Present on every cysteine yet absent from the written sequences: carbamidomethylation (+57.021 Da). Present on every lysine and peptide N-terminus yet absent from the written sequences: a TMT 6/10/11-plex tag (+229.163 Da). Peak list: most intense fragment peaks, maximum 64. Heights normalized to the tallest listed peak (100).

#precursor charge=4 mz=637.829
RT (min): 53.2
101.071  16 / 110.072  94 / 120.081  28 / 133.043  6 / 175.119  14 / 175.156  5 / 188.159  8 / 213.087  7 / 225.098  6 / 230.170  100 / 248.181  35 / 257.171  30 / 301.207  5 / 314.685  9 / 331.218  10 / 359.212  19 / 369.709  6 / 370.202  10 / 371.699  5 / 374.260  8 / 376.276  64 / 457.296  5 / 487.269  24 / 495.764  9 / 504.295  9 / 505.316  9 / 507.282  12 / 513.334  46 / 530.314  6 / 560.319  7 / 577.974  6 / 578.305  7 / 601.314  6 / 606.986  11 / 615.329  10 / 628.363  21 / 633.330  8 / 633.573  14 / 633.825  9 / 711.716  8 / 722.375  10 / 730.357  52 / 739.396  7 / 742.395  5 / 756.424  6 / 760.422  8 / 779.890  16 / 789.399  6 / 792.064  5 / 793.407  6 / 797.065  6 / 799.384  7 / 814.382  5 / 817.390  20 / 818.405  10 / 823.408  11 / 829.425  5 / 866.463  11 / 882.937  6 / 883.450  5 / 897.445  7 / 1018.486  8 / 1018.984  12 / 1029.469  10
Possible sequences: {"EQQDSPDGKDSFQDHK": 0.99}
PTMs: only the fixed ones; Formula: C100[13C]12H173N26[15N]3O38; Calculated mass: 2547.2810 Da; Intensity explained: 81%; Backbone bonds with an ion: 13 of 15; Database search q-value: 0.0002; Protein: Alpha-2-antiplasmin (SERPINF2, P28800); Species: Bos taurus
Identified fragments: immonium Q = 101.071; immonium H = 110.072; immonium F = 120.081; internal PD = 213.087; cleaved tag = 230.170; y2²⁺ = 257.171; y3²⁺ = 314.685; a1 = 331.218; b1 = 359.212; y4-H2O²⁺ = 369.709; y4-NH3²⁺ = 370.202; y1 = 376.276; b2 = 487.269; y6²⁺ = 495.764; y9³⁺ = 507.282; y2 = 513.334; internal DGK = 530.314; y11³⁺ = 577.974; y11³⁺+i = 578.305; y12³⁺ = 606.986; b3 = 615.329; y3 = 628.363; precursor-H2O⁴⁺ = 633.330; precursor-NH3⁴⁺ = 633.573; precursor-NH3⁴⁺+i = 633.825; b9²⁺ = 722.375; b4 = 730.357; y4-NH3 = 739.396; internal PDGKD = 742.395; y4 = 756.424; y9²⁺ = 760.422; b10²⁺ = 779.890; a5 = 789.399; b5-H2O = 799.384; b5 = 817.390; b11²⁺ = 823.408; internal PDGKDS = 829.425; y11²⁺ = 866.463; b14²⁺ = 1018.486; b14²⁺+i = 1018.984; b7 = 1029.469

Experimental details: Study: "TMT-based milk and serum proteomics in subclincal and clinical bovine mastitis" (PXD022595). The analysed material came from Bos taurus. Protein digestion was performed with trypsin. Instrument used: Q Exactive.